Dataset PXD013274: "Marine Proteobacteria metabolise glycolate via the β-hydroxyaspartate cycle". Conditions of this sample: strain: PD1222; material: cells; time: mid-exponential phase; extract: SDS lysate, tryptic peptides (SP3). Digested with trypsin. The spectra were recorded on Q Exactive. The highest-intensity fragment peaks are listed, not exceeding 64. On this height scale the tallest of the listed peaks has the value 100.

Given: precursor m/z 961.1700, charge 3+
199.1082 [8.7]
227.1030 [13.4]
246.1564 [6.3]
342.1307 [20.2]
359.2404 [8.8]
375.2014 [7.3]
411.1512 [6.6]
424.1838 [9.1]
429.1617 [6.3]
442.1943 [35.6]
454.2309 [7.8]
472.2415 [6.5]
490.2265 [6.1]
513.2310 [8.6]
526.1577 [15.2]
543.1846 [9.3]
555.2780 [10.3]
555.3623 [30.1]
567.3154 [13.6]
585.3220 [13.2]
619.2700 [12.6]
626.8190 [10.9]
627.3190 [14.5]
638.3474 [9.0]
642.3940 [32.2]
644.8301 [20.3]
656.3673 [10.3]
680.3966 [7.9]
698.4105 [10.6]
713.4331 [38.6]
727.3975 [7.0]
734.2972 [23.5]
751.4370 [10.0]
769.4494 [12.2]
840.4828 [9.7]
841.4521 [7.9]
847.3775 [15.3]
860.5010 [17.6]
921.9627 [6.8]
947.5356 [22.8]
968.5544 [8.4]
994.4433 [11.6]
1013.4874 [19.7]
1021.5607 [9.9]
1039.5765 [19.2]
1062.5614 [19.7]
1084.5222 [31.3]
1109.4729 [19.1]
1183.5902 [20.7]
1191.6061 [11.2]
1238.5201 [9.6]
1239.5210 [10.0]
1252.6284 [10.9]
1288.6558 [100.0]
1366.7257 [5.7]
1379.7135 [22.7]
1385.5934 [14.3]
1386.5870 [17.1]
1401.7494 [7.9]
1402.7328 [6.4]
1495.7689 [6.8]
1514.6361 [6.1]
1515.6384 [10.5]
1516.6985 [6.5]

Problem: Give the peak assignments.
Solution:
y3 +ALR: 359.2404
y5 +PV: 555.3623
y6 +S: 642.3940
y7 +A: 713.4331
y8 +F: 860.5010
y9 +S: 947.5356
y10 +D: 1062.5614
y11 +E: 1191.6061
y12 +P: 1288.6558
y12 2+: 644.8301
y13 +L: 1401.7494
y18 2+: 921.9627
b5: 472.2415
b6 +L: 585.3220
b7 +L: 698.4105
b8 +A: 769.4494
b9 +A: 840.4828
b10 +Q: 968.5544
b11 +A: 1039.5765
b5-H2O: 454.2309
b6-H2O: 567.3154
b7-H2O: 680.3966
b8-H2O: 751.4370
b11-H2O: 1021.5607
internal-PE-CO: 199.1082
internal-PE: 227.1030
internal-PED: 342.1307
internal-PEDS: 429.1617
internal-PAGTD: 442.1943
internal-PAGTDL: 555.2780

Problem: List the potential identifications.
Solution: LATADLLAAQAPAGTDLPEDSFASPVALR (prob. 0.99)
Another precursor seems to contribute: VPVFVGHSESVNIEFEDFLDEDEAR, charge 3, m/z 960.45; its peaks: y2 246.1564, y3 375.2014, y4 490.2265, y5 619.2700, y6 734.2972, y7 847.3775, y8 994.4433, y9 1109.4729, y10 1238.5201, b12 1252.6284, y11 1385.5934, y12 1514.6361